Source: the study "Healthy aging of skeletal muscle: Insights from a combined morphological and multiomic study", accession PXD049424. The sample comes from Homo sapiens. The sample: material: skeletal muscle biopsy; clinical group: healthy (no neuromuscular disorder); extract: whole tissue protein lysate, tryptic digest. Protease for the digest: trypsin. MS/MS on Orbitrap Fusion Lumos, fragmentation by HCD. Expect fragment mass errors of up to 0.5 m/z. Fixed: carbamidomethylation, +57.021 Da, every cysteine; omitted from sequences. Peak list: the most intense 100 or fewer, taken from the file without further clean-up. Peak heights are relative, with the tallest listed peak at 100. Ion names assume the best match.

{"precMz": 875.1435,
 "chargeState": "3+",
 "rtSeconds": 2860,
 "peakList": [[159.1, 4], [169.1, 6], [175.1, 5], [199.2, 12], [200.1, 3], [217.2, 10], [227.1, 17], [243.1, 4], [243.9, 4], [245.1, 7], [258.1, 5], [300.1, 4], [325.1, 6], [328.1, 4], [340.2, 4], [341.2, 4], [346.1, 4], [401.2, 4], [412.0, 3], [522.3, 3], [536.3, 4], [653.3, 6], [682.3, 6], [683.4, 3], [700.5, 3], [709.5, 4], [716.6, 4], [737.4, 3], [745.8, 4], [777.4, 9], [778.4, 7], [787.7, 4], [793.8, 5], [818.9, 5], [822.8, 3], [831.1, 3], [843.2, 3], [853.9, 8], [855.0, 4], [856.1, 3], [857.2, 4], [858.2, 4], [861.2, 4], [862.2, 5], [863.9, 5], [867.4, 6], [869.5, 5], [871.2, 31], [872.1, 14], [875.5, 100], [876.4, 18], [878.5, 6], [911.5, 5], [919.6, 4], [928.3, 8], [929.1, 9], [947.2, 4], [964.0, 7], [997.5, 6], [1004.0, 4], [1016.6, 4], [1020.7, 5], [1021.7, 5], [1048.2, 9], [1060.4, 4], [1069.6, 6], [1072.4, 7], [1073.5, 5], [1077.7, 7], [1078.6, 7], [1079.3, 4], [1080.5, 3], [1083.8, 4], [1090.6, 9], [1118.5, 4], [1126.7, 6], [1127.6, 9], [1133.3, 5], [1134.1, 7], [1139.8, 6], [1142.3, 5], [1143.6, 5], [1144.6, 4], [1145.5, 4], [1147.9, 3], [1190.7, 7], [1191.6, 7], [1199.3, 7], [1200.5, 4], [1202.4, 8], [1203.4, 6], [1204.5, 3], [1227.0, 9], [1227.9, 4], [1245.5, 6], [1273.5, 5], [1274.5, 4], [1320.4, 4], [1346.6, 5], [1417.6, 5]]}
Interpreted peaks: none made
Candidates, best first: none found